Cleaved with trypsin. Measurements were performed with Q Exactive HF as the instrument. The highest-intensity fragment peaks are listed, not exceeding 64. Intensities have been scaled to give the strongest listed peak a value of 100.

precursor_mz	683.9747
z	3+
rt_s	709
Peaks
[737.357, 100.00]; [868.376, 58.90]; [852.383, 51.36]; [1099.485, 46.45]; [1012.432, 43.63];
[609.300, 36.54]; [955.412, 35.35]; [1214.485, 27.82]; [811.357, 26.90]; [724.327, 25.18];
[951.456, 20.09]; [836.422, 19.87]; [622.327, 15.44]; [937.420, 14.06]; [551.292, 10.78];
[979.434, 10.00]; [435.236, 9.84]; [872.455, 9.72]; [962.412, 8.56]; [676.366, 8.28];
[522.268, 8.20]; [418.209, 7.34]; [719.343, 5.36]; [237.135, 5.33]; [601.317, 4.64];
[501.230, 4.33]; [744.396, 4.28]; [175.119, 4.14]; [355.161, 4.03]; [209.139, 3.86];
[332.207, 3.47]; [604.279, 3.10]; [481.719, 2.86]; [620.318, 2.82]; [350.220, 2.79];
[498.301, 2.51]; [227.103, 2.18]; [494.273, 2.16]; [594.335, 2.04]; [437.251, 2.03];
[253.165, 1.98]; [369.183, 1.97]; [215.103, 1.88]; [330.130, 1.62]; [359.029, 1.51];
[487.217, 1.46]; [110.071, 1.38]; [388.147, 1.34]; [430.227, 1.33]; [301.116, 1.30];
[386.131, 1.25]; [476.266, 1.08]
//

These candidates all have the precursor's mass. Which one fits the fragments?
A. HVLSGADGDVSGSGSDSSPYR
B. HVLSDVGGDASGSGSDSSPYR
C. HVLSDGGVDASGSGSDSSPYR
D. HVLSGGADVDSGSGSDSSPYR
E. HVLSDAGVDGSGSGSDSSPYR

D, peptide HVLSGGADVDSGSGSDSSPYR. The counts of b and y ions that match are 18 for A, 14 for B, 14 for C, 20 for D and 14 for E.

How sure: 99%
Peak labels: 175.119 y1, 435.236 y3, 522.268 y4, 609.300 y5, 724.327 y6, 811.357 y7, 868.376 y8, 955.412 y9, 1012.432 y10, 1214.485 y12, 237.135 b2, 350.220 b3, 437.251 b4, 494.273 b5, 551.292 b6, 622.327 b7, 737.357 b8, 369.183 b8^2, 836.422 b9, 951.456 b10, 418.209 y3-17, 332.207 b3-18, 476.266 b5-18, 719.343 b8-18, 209.139 a2, 594.335 a7, 215.103 int DV, 301.116 int GGAD, 330.130 int DVD, 110.071 immonium H